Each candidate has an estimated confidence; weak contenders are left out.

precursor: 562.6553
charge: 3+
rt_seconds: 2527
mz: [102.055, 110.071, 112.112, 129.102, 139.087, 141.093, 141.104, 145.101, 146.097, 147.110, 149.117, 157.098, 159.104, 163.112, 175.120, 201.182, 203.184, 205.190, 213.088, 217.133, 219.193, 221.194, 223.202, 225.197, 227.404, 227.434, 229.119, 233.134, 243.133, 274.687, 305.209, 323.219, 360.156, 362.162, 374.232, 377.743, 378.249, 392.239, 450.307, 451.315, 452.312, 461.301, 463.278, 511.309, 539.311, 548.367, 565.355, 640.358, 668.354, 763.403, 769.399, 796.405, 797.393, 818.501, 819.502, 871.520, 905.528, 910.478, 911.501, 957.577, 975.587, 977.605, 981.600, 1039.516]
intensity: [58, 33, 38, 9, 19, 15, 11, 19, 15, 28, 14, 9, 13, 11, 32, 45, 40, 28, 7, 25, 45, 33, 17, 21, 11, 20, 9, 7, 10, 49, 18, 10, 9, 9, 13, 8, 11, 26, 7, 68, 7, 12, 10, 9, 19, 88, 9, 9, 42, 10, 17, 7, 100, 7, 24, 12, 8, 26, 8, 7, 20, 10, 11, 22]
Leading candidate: (itraq8)-SFEELEVPK(itraq8)
Confidence: firm, 99%
PTMs: an iTRAQ 8-plex tag on the N-terminus and an iTRAQ 8-plex tag on K9 | Formula: C63[13C]14H124N16[15N]2O23 | Monoisotopic mass: 1684.9497 Da | Bond coverage: 8 of 8 | Stretches of unproven order: none
Peak identities:
| m/z | ion |
|---|---|
| 102.055 | imm. E |
| 274.687 | y2++ |
| 305.209 | cleaved tag |
| 392.239 | b1 |
| 451.315 | y1 |
| 511.309 | a2 |
| 539.311 | b2 |
| 548.367 | y2 |
| 640.358 | a3 |
| 668.354 | b3 |
| 769.399 | a4 |
| 797.393 | b4 |
| 910.478 | b5 |
| 1039.516 | b6 |

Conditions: The sample was taken from Capra hircus. Recorded for this sample: strain: Anhui white goat; material: ovary; itraq mix: prepubertal and pubertal ovaries. Enzyme: trypsin. Instrument | Q Exactive HF.